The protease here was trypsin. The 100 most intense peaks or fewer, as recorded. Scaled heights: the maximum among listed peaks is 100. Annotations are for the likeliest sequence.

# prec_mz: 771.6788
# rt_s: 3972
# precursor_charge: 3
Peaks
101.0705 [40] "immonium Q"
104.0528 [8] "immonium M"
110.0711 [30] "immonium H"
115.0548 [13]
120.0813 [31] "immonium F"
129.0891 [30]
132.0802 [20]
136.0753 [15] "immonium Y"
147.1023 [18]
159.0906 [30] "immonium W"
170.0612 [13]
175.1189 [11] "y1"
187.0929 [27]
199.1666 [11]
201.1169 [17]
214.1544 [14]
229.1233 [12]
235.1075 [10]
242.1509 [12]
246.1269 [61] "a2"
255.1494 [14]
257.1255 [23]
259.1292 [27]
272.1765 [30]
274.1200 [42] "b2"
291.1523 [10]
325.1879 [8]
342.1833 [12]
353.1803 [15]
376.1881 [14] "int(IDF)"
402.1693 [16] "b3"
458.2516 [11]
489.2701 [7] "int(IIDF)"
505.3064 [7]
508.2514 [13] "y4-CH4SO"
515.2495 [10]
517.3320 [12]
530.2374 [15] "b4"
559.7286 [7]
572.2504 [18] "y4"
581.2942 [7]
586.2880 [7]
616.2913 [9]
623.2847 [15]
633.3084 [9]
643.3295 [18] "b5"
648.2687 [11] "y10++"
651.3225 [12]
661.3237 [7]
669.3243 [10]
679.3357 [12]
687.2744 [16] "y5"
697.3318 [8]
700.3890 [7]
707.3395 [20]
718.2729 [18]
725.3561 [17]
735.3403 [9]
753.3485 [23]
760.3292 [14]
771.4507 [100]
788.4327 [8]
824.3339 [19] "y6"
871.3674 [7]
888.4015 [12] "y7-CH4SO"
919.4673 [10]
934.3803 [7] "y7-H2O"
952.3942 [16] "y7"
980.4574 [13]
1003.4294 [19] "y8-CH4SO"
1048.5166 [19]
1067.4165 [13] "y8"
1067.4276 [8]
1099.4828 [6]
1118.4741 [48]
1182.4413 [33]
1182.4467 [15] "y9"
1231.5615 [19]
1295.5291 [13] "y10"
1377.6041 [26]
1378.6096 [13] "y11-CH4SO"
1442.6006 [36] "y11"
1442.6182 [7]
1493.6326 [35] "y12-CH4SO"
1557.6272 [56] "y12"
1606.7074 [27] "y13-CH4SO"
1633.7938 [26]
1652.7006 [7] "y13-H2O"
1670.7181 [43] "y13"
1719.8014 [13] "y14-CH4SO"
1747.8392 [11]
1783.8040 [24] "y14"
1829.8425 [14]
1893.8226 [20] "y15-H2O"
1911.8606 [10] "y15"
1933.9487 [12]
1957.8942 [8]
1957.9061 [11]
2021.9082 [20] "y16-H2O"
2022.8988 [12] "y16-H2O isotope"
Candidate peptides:
#1 SWQQIIDFIDDQHDSYM[Oxidation]R	very high
Molecular formula: C101H145N27O34S
Intensity explained: 46%
Bonds covered: 14 of 17
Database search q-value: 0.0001